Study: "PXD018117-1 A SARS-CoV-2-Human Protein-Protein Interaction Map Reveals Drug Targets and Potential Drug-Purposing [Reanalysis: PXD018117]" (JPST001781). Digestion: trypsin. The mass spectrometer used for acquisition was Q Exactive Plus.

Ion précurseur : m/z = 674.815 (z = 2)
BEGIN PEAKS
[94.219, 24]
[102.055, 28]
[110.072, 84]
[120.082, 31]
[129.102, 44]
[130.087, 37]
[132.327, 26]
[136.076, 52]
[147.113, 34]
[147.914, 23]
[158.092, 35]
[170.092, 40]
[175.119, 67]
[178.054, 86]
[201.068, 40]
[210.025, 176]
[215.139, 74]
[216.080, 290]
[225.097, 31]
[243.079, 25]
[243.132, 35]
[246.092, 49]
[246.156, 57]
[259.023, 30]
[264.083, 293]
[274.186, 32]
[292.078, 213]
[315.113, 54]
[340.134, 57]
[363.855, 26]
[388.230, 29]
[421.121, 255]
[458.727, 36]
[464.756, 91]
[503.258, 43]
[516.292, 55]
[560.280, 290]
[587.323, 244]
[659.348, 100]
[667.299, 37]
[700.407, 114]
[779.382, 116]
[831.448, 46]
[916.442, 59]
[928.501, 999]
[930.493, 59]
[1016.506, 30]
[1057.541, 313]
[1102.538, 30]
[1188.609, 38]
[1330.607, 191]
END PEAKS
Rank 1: C(+57.02)MEPMLAQNVR
How sure: 99%
Next best: nothing close
Elemental formula: C54H93N17O17S3
Intensity explained: 53%
Bonds covered: 9 of 10
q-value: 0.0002
Order taken from the database: C1-M2
Peak annotations: 928.501 is y(8), 1057.541 is y(9), 264.083 is a(2), 421.121 is b(3), 587.323 is y(5), 292.078 is b(2), 700.407 is y(6), 464.756 is y(8)++, 175.119 is y(1), 516.292 is y(4), 831.448 is y(7), 158.092 is y(1)-NH3, 274.186 is y(2), 388.230 is y(3), 102.055 is imm(E)